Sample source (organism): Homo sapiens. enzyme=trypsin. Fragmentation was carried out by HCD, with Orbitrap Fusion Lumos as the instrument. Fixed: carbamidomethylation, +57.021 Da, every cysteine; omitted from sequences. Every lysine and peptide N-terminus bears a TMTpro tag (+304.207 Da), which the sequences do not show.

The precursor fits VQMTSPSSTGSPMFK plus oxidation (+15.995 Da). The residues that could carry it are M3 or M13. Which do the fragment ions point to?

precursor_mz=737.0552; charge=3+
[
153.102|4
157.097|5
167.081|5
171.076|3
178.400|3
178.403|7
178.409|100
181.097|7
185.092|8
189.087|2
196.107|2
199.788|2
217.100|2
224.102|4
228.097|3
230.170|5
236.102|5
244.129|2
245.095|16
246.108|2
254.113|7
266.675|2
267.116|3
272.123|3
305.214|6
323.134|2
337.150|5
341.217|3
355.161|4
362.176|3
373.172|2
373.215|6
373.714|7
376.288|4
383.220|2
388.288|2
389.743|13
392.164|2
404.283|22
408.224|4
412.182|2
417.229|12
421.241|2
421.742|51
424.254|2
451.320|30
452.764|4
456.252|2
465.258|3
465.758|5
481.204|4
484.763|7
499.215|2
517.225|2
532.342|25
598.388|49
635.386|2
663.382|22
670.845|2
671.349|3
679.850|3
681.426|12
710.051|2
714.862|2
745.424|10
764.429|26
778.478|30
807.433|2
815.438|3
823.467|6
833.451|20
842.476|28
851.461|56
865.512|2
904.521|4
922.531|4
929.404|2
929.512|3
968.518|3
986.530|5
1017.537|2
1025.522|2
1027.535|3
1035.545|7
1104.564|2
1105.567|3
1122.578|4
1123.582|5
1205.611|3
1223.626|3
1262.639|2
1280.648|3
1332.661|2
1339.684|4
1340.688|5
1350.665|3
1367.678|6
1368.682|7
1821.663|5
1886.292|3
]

Site assignment: M13 (VQMTSPSSTGSPM[Oxidation]FK). On the basis of y(4)²⁺ at 421.742, y(4) at 842.476 and b(5) at 851.461, the site that fits is M13, not M3.

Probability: 99%
What each peak is:
157.097 int. SP-CO
167.081 int. SP-H2O
171.076 int. TS-H2O
185.092 int. SP
189.087 int. TS
217.100 int. PM[Oxidation]-CO
228.097 int. STG-H2O
245.095 int. PM[Oxidation]
246.108 int. STG
254.113 int. SPS-H2O
272.123 int. SPS
305.214 intact tag
341.217 y(3)-CH4SO²⁺
373.172 int. TSPS
373.215 y(3)²⁺
376.288 a(1)
389.743 y(4)-CH4SO²⁺
392.164 int. PM[Oxidation]F
404.283 b(1)
421.742 y(4)²⁺
451.320 y(1)
456.252 y(5)-H2O²⁺
465.258 y(5)²⁺
484.763 y(6)-H2O²⁺
517.225 int. PSSTGS
532.342 b(2)
598.388 y(2)
635.386 a(3)
663.382 b(3)
670.845 y(10)-H2O²⁺
671.349 y(10)-H2O²⁺+i
679.850 y(10)²⁺
681.426 y(3)-CH4SO
745.424 y(3)
764.429 b(4)
778.478 y(4)-CH4SO
823.467 a(5)
833.451 b(5)-H2O
842.476 y(4)
851.461 b(5)
865.512 y(5)-CH4SO
922.531 y(6)-CH4SO
929.512 y(5)
968.518 y(6)-H2O
986.530 y(6)
1017.537 b(7)-H2O
1035.545 b(7)
1104.564 b(8)-H2O
1122.578 b(8)
1123.582 b(8)+i
1205.611 b(9)-H2O
1223.626 b(9)
1262.639 b(10)-H2O
1280.648 b(10)
1339.684 a(11)
1340.688 y(10)-H2O
1367.678 b(11)
1368.682 b(11)+i